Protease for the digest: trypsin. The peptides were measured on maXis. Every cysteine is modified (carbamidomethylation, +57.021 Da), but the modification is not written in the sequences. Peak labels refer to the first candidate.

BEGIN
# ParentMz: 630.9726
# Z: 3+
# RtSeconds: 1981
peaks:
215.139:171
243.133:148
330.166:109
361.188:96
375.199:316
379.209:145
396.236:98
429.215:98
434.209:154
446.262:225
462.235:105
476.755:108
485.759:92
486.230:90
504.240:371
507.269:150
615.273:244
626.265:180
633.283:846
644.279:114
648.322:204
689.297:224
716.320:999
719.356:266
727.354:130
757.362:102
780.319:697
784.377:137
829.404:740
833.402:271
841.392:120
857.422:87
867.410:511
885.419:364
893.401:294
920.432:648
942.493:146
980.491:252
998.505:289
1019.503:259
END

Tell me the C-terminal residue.
R, that is, arginine.

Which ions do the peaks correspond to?
ion	m/z
y3 +AER	375.199
y4 +E	504.240
y5 +E	633.283
y6 +M[+15.9949]	780.319
y7 +L	893.401
b3 +LQH	379.209
b4 +Q	507.269
b6 +GY	727.354
b7 +G	784.377
b8 +T	885.419
b9 +L	998.505
y4-H2O	486.230
y5-H2O	615.273
y6-CH4SO	716.320
y7-CH4SO	829.404
y8-CH4SO	942.493
b8-H2O	867.410
b8-H2O^2	434.209
b9-H2O	980.491
a8	857.422
internal TL	215.139

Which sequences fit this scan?
  LQHQGYGTLLM[+15.9949]EEAER (99%)

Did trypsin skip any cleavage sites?
No missed cleavages.